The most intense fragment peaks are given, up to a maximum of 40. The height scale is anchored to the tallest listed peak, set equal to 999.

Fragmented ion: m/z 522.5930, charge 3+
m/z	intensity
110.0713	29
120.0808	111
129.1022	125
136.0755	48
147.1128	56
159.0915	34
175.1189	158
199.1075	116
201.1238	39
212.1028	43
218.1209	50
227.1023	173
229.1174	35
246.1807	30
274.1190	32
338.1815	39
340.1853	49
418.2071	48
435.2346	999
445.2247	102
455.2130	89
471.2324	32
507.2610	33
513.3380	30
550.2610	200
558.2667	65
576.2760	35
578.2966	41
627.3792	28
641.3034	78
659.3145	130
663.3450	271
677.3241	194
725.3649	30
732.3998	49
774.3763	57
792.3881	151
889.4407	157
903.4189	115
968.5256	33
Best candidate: KSWSSTPELDPYR
Confidence: 99%
Molecular formula: C70H104N18O23
Calculated monoisotopic mass: 1564.7522 Da
Error: +3.2 ppm
Explained intensity: 83%
Cleavages seen: 8 of 12
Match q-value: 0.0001
Observed mass: 1564.757 Da
Identified fragments: imm(Y) = 136.0755, imm(W) = 159.0915, y1+ = 175.1189, b2-NH3+ = 199.1075, internal-LD-CO = 201.1238, y3++ = 218.1209, internal-PE = 227.1023, internal-LD = 229.1174, internal-SW = 274.1190, y2+ = 338.1815, internal-PEL = 340.1853, y3-NH3+ = 418.2071, y3+ = 435.2346, y7++ = 445.2247, internal-PELD = 455.2130, b4-H2O+ = 471.2324, y4+ = 550.2610, b5-H2O+ = 558.2667, b5+ = 576.2760, b6-H2O+ = 659.3145, y5+ = 663.3450, b6+ = 677.3241, b7+ = 774.3763, y6+ = 792.3881, y7+ = 889.4407, b8+ = 903.4189

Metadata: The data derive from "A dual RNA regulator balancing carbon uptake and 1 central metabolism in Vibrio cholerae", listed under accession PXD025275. The sample under study is from Vibrio cholerae O1 biovar El Tor str. N16961. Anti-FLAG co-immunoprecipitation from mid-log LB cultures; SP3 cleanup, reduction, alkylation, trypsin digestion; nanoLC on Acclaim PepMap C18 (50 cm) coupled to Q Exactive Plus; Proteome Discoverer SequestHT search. Experimental condition: material: cell lysate immunoprecipitate; genotype: wild type with empty vector control; treatment: anti-FLAG pull-down; medium: LB; time: mid-log phase. Proteolytic enzyme: trypsin. Fragmentation: HCD; instrument: Q Exactive Plus.